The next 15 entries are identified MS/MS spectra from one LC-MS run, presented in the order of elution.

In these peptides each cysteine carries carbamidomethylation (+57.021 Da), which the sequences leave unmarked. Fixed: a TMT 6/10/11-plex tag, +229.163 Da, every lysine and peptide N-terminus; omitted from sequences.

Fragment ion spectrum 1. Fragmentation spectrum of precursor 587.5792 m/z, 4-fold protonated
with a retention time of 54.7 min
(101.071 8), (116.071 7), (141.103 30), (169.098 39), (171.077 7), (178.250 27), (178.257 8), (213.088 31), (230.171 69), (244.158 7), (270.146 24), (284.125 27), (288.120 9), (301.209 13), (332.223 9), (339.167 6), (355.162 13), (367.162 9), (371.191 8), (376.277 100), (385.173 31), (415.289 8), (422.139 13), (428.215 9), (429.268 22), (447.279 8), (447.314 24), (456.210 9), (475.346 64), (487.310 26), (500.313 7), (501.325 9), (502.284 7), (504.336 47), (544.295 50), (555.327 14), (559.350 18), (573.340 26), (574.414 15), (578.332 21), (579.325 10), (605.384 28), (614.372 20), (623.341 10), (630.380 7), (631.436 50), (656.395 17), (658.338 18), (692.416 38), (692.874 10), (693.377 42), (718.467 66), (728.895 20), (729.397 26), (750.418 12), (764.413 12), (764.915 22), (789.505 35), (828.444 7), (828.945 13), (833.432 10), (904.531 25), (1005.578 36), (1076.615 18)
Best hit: AQN[+0.9840]NTGKPDAAQSTQK
Reliability: fairly confident, 95%
Stretches of unproven order: T5-D9
Peak annotations: 101.071 = imm Q, 230.171 = intact tag, 244.158 = y2-NH3 2+, 284.125 = internal-PDA, 301.209 = b1, 355.162 = internal-PDAA, 376.277 = y1, 429.268 = b2, 487.310 = y2-NH3, 504.336 = y2, 544.295 = b3, 578.332 = b7-H2O 2+, 605.384 = y3, 630.380 = internal-NTGK, 658.338 = b4, 692.416 = y4, 693.377 = b9 2+, 728.895 = b10 2+, 729.397 = b10 2+ M+1, 764.413 = b11 2+, 764.915 = b11 2+ M+1, 828.444 = b12 2+, 828.945 = b12 2+ M+1

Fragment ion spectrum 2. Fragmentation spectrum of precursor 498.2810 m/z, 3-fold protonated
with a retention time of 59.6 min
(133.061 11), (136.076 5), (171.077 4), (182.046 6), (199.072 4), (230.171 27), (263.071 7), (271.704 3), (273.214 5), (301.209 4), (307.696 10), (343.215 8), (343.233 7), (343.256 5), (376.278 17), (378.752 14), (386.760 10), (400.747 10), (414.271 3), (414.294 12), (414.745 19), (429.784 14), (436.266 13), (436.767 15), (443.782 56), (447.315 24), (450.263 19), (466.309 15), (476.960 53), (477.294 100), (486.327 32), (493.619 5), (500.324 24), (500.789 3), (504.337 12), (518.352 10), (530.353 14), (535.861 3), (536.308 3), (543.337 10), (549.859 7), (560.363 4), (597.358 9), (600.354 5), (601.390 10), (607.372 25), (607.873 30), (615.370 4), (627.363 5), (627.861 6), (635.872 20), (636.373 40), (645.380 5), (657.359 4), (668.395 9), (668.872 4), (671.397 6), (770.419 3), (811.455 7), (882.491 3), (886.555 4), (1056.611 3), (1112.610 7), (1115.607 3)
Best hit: KGQNIVDM[+15.9949]N
Reliability: confident, 99%
Stretches of unproven order: K1-Q3
Peak annotations: 133.061 = y1, 230.171 = intact tag, 263.071 = y2-NH3, 386.760 = b3 2+, 443.782 = b4 2+, 500.324 = b5 2+, 549.859 = b6 2+, 607.372 = b7 2+, 607.873 = b7 2+ M+1, 886.555 = b4

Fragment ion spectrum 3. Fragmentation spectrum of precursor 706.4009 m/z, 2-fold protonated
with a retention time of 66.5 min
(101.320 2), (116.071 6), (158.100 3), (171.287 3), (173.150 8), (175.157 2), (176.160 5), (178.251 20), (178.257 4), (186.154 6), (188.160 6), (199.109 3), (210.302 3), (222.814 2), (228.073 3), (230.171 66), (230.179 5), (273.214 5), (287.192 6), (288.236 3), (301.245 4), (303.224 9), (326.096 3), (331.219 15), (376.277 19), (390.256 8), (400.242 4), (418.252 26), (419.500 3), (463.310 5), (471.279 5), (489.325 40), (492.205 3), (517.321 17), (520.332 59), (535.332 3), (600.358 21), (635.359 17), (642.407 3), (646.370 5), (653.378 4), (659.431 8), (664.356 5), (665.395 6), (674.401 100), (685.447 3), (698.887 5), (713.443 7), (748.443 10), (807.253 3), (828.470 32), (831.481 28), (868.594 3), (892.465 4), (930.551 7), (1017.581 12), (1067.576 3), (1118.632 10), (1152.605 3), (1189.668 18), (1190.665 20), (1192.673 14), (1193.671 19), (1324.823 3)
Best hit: TSVM[+15.9949]IDGSK
Reliability: confident, 99%
Stretches of unproven order: none
Peak annotations: 230.171 = intact tag, 303.224 = a1, 331.219 = b1, 376.277 = y1, 390.256 = a2, 400.242 = b2-H2O, 418.252 = b2, 463.310 = y2, 489.325 = a3, 517.321 = b3, 520.332 = y3, 600.358 = b4-CH4SO, 635.359 = y4, 664.356 = b4, 674.401 = p-CH4SO 2+, 713.443 = b5-CH4SO, 748.443 = y5, 828.470 = b6-CH4SO, 831.481 = y6-CH4SO, 892.465 = b6, 930.551 = y7-CH4SO, 1017.581 = y8-CH4SO

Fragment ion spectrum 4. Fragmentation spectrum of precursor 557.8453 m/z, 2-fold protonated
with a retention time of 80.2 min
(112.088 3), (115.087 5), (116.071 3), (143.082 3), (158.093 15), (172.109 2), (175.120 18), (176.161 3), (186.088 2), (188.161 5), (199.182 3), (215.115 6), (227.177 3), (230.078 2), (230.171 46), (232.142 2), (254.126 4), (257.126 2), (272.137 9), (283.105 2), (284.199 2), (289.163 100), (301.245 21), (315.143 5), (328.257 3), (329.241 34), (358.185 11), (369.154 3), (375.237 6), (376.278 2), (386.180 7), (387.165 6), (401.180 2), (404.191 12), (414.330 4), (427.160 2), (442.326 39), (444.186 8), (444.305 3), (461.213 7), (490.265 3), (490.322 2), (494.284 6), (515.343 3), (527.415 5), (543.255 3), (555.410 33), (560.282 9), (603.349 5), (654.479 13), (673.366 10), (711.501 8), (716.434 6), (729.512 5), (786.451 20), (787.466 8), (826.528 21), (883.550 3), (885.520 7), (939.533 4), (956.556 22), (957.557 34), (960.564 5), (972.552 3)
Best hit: VLIVGN[+0.9840]GGR
Reliability: confident, 99%
Stretches of unproven order: none
Peak annotations: 112.088 = imm R-NH3, 158.093 = y1-NH3, 175.120 = y1, 199.182 = internal-LI-CO, 215.115 = y2-NH3, 227.177 = internal-LI, 230.078 = internal-GN[+0.9840]G, 230.171 = intact tag, 232.142 = y2, 272.137 = y3-NH3, 289.163 = y3, 301.245 = a1, 329.241 = b1, 386.180 = y4-H2O, 387.165 = y4-NH3, 404.191 = y4, 414.330 = a2, 442.326 = b2, 444.186 = y5-NH3, 461.213 = y5, 527.415 = a3, 543.255 = y6-NH3, 555.410 = b3, 560.282 = y6, 654.479 = b4, 673.366 = y7, 711.501 = b5, 786.451 = y8, 826.528 = b6, 883.550 = b7

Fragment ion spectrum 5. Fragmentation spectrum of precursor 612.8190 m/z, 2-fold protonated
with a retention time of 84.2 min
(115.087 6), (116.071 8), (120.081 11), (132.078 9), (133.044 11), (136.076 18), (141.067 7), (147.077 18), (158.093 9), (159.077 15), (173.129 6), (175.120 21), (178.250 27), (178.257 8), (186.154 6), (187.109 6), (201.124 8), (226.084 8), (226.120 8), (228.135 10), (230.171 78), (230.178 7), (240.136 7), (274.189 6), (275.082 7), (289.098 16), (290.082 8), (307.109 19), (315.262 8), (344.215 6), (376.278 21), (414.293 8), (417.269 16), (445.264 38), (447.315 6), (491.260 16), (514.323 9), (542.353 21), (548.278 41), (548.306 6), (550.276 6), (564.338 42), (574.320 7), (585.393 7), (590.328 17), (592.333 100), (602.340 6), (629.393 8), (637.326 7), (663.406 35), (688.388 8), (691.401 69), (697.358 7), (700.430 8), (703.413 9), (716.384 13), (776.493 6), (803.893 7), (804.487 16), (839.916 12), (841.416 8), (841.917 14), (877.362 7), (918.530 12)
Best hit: GGTFVLNCQ
Reliability: confident, 99%
Stretches of unproven order: G1-G2
Peak annotations: 120.081 = imm F, 133.044 = imm C(cam), 147.077 = y1, 230.171 = intact tag, 289.098 = y2-H2O, 290.082 = y2-NH3, 307.109 = y2, 344.215 = b2, 417.269 = a3, 445.264 = b3, 564.338 = a4, 574.320 = b4-H2O, 592.333 = b4, 663.406 = a5, 691.401 = b5, 776.493 = a6, 804.487 = b6, 918.530 = b7

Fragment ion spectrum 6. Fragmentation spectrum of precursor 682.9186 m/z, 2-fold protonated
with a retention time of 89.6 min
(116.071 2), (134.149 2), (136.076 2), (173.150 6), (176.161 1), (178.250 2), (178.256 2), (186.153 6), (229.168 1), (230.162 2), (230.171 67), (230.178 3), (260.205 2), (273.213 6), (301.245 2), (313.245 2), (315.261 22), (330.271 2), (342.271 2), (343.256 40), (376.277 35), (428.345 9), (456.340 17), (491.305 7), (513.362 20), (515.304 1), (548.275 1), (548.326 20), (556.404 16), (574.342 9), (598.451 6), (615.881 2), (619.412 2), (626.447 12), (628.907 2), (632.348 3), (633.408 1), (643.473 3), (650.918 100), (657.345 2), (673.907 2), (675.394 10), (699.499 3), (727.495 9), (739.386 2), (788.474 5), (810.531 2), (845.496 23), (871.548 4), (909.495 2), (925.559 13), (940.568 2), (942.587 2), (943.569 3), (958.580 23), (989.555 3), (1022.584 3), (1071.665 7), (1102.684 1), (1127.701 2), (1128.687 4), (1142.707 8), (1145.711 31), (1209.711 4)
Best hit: LIGLTM[+15.9949]DK
Reliability: confident, 99%
Stretches of unproven order: none
Peak annotations: 230.171 = intact tag, 315.261 = a1, 343.256 = b1, 376.277 = y1, 428.345 = a2, 456.340 = b2, 491.305 = y2, 513.362 = b3, 574.342 = y3-CH4SO, 598.451 = a4, 626.447 = b4, 650.918 = p-CH4SO 2+, 673.907 = p-H2O 2+, 675.394 = y4-CH4SO, 699.499 = a5, 727.495 = b5, 739.386 = y4, 788.474 = y5-CH4SO, 810.531 = b6-CH4SO, 845.496 = y6-CH4SO, 909.495 = y6, 925.559 = b7-CH4SO, 958.580 = y7-CH4SO, 989.555 = b7, 1022.584 = y7

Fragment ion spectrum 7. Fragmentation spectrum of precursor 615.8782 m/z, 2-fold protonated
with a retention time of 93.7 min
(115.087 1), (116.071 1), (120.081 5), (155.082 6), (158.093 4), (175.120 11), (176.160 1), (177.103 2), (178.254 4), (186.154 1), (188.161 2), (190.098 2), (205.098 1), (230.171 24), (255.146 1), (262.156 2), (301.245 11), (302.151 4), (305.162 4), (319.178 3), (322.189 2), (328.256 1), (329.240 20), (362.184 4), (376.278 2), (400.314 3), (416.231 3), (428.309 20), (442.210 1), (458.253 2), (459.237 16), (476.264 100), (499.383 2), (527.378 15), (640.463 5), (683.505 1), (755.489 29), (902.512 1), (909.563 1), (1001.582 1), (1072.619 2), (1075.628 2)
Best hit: VVVIDPGFR
Reliability: confident, 99%
Stretches of unproven order: P6-G7
Peak annotations: 120.081 = imm F, 155.082 = internal-PG, 158.093 = y1-NH3, 175.120 = y1, 177.103 = internal-GF-CO, 205.098 = internal-GF, 230.171 = intact tag, 301.245 = a1, 302.151 = internal-PGF, 305.162 = y2-NH3, 322.189 = y2, 329.240 = b1, 362.184 = y3-NH3, 400.314 = a2, 428.309 = b2, 458.253 = y4-H2O, 459.237 = y4-NH3, 476.264 = y4, 499.383 = a3, 527.378 = b3, 640.463 = b4, 755.489 = b5, 902.512 = y8, 909.563 = b7

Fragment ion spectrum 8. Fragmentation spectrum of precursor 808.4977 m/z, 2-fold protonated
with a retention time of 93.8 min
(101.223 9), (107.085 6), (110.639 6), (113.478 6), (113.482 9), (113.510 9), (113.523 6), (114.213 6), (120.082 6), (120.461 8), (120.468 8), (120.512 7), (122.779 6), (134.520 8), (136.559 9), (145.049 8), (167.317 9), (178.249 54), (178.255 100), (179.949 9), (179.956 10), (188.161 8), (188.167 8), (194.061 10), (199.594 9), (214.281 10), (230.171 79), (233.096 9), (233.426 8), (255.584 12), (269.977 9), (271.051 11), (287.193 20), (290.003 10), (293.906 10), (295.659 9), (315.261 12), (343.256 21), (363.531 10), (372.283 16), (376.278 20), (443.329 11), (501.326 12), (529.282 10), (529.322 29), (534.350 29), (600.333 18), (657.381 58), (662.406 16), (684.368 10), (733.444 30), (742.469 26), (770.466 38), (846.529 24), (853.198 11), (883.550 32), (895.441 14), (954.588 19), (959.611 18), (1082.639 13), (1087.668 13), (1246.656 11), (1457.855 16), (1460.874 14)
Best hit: GLEQIIAQGTK
Reliability: confident, 99%
Stretches of unproven order: L2-E3, G9-T10
Peak annotations: 230.171 = intact tag, 287.193 = b1, 372.283 = a2, 376.278 = y1, 501.326 = a3, 529.322 = b3, 534.350 = y3, 657.381 = b4, 662.406 = y4, 733.444 = y5, 742.469 = a5, 770.466 = b5, 846.529 = y6, 883.550 = b6, 954.588 = b7, 959.611 = y7, 1082.639 = b8, 1087.668 = y8

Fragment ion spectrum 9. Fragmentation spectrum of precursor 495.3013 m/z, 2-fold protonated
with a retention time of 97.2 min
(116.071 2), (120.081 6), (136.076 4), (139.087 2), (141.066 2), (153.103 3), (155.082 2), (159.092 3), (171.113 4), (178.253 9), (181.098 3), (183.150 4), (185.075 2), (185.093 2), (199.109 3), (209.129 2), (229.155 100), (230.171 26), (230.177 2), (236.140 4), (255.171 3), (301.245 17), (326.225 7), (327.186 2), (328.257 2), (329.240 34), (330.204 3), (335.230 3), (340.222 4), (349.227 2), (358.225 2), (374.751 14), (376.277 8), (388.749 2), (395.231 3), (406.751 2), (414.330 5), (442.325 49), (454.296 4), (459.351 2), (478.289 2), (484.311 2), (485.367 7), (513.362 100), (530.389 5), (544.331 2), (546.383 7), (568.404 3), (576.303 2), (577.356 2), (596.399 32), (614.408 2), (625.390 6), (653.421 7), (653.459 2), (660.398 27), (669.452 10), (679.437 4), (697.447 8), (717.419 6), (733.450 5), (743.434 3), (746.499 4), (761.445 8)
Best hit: VLAM[+15.9949]TPL
Reliability: fairly confident, 95%
Stretches of unproven order: P6-L7
Peak annotations: 171.113 = internal-TP-CO, 181.098 = internal-TP-H2O, 199.109 = internal-TP, 229.155 = y2, 230.171 = intact tag, 301.245 = a1, 329.240 = b1, 330.204 = y3, 414.330 = a2, 442.325 = b2, 485.367 = a3, 513.362 = b3, 596.399 = b4-CH4SO, 660.398 = b4, 697.447 = b5-CH4SO, 733.450 = a5, 743.434 = b5-H2O, 761.445 = b5

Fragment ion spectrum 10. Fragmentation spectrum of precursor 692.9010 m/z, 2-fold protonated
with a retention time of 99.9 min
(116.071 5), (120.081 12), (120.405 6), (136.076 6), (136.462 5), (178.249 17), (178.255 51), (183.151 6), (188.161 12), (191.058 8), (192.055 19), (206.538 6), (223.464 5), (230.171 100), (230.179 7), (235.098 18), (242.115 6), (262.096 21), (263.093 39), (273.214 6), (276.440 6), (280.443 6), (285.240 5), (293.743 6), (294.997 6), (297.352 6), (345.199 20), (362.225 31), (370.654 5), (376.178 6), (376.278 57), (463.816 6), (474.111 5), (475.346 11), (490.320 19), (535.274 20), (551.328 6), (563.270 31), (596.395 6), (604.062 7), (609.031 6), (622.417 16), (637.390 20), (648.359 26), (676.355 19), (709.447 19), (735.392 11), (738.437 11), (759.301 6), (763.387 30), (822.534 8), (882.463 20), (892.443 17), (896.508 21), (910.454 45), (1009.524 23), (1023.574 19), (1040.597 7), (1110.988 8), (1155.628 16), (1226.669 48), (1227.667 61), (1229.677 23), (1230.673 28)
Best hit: DW[+31.9898]LSFVK
Reliability: fairly confident, 90%
Stretches of unproven order: none
Peak annotations: 120.081 = imm F, 230.171 = intact tag, 345.199 = b1, 376.278 = y1, 475.346 = y2, 535.274 = a2, 563.270 = b2, 622.417 = y3, 648.359 = a3, 676.355 = b3, 709.447 = y4, 735.392 = a4, 763.387 = b4, 822.534 = y5, 882.463 = a5, 892.443 = b5-H2O, 910.454 = b5, 1009.524 = b6, 1023.574 = y6-NH3, 1040.597 = y6

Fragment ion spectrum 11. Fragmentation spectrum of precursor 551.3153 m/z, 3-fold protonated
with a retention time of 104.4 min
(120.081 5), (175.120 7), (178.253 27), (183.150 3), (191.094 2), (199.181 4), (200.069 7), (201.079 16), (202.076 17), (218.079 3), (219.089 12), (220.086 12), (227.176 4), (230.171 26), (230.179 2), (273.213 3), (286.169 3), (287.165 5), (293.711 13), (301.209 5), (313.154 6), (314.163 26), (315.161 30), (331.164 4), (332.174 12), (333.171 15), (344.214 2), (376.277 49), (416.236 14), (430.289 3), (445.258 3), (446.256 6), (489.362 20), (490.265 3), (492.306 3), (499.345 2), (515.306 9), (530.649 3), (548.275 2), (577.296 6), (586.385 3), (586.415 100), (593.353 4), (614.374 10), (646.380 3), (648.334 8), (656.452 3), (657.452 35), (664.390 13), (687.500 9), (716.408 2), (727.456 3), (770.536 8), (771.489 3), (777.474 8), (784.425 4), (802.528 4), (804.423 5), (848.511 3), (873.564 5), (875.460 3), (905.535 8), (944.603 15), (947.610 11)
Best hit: YVTALAGVASSLDR
Reliability: fairly confident, 90%
Stretches of unproven order: Y1-V2, S11-D13
Peak annotations: 175.120 = y1, 230.171 = intact tag, 490.265 = y4, 492.306 = b2, 577.296 = y5, 593.353 = b3, 646.380 = b4-H2O, 648.334 = y6, 664.390 = b4, 777.474 = b5, 804.423 = y8, 848.511 = b6, 875.460 = y9, 905.535 = b7

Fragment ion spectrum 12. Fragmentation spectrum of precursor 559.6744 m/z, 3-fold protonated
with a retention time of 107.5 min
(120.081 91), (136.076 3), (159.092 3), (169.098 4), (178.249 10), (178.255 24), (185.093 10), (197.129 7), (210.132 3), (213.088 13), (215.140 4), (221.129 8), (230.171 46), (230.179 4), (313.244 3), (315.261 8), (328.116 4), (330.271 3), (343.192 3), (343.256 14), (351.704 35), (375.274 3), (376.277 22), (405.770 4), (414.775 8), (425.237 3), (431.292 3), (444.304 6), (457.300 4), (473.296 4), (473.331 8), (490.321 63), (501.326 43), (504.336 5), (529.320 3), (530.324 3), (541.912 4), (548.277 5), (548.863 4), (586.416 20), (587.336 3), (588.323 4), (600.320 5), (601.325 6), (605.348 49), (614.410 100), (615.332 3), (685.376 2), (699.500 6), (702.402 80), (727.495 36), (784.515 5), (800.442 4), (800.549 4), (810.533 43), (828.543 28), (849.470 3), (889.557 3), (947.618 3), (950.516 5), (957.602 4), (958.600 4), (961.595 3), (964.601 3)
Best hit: ITGLITFPN[+0.9840]NK
Reliability: confident, 99%
Stretches of unproven order: none
Peak annotations: 120.081 = imm F, 185.093 = internal-PN[+0.9840]-CO, 197.129 = internal-IT-H2O, 213.088 = internal-PN[+0.9840], 215.140 = internal-IT, 230.171 = intact tag, 315.261 = a1, 343.192 = y4-NH3 2+, 343.256 = b1, 351.704 = y4 2+, 376.277 = y1, 425.237 = y5 2+, 444.304 = b2, 473.296 = y2-NH3, 473.331 = a3, 490.321 = y2, 501.326 = b3, 586.416 = a4, 587.336 = y3-H2O, 588.323 = y3-NH3, 605.348 = y3, 614.410 = b4, 685.376 = y4-NH3, 699.500 = a5, 702.402 = y4, 727.495 = b5, 800.549 = a6, 810.533 = b6-H2O, 828.543 = b6, 849.470 = y5, 950.516 = y6, 957.602 = b7-H2O, 958.600 = b7-H2O M+1

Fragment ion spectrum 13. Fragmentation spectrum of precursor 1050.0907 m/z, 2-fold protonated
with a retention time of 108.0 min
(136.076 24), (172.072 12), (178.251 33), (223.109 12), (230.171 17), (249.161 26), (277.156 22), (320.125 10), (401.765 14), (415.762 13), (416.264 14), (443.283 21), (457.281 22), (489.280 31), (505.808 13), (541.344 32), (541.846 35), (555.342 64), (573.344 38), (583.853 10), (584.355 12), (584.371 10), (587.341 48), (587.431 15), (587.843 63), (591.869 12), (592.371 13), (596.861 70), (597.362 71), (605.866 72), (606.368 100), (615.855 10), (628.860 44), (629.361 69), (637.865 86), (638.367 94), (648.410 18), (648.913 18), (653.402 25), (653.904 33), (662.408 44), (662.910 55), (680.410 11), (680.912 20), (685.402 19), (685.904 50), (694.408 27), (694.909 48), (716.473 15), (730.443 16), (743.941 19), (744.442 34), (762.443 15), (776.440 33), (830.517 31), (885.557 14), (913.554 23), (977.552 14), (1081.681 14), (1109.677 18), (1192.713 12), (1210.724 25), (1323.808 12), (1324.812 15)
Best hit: KENM[+15.9949]PVTIYLVNGF
Reliability: confident, 99%
Stretches of unproven order: P5-T7, Y9-N12, G13-F14
Peak annotations: 136.076 = imm Y, 223.109 = y2, 230.171 = intact tag, 320.125 = y3-NH3, 587.431 = b1, 628.860 = b7-H2O 2+, 637.865 = b7 2+, 638.367 = b7 2+ M+1, 685.402 = b8-H2O 2+, 694.408 = b8 2+, 716.473 = b2, 830.517 = b3, 913.554 = b4-CH4SO, 977.552 = b4, 1109.677 = b6-CH4SO, 1210.724 = b7-CH4SO, 1323.808 = b8-CH4SO, 1324.812 = b8-CH4SO M+1

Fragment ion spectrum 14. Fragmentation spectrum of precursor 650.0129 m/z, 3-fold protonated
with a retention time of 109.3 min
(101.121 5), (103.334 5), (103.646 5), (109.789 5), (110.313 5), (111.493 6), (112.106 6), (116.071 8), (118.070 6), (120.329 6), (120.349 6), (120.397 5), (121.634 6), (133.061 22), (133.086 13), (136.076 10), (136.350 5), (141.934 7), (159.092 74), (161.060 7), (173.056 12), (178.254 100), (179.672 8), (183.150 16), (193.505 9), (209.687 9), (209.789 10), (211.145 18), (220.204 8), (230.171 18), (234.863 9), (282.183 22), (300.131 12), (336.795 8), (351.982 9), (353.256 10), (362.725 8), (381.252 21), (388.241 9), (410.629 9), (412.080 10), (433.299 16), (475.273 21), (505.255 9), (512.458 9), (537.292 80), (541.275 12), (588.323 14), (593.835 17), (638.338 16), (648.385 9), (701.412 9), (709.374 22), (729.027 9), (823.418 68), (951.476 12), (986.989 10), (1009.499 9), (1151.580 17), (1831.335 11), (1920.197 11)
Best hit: SASYANWAAVPLAVQGN
Reliability: confident, 99%
Stretches of unproven order: S1-A2, V10-G16
Peak annotations: 133.061 = y1, 136.076 = imm Y, 159.092 = imm W, 173.056 = y2-NH3, 230.171 = intact tag, 282.183 = internal-PLA, 300.131 = y3-H2O, 381.252 = internal-AVPL, 388.241 = b2, 475.273 = b3, 638.338 = b4, 709.374 = b5, 823.418 = b6, 1009.499 = b7, 1151.580 = b9

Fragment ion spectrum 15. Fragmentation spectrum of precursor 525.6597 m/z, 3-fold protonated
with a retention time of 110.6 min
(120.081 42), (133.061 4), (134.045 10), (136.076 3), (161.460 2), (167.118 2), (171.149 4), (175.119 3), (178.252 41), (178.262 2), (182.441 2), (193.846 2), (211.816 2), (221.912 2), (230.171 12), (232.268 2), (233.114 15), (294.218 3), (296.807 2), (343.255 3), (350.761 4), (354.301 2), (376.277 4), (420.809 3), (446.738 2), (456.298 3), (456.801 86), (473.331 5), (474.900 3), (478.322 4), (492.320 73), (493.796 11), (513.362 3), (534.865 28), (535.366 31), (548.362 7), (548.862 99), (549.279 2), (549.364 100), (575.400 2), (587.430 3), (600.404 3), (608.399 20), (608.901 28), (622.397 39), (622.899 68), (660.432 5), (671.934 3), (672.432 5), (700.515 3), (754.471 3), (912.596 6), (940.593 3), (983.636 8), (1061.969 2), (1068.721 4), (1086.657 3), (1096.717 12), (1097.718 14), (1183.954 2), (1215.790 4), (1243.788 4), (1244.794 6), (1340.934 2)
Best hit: KLPDALFVVD
Reliability: confident, 99%
Stretches of unproven order: P3-D4
Peak annotations: 120.081 = imm F, 134.045 = y1, 230.171 = intact tag, 233.114 = y2, 294.218 = b1 2+, 350.761 = b2 2+, 456.801 = b4 2+, 492.320 = b5 2+, 548.862 = b6 2+, 549.364 = b6 2+ M+1, 587.430 = b1, 622.397 = b7 2+, 671.934 = b8 2+, 700.515 = b2, 912.596 = b4, 983.636 = b5, 1068.721 = a6, 1096.717 = b6, 1097.718 = b6 M+1, 1215.790 = a7, 1243.788 = b7

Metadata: organism=Desulfitobacterium hafniense DCB-2. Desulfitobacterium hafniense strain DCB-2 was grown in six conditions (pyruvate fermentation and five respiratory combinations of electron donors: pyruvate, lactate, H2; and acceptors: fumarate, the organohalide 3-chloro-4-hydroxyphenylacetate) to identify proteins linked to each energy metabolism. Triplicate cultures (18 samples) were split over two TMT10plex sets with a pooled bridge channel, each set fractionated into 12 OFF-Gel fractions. The sample: strain: DCB-2; material: cells; extract: OFF-Gel peptide fraction; fraction: 06. The digestion used trypsin. MS2 spectra: HCD, acquired on Orbitrap Fusion Lumos.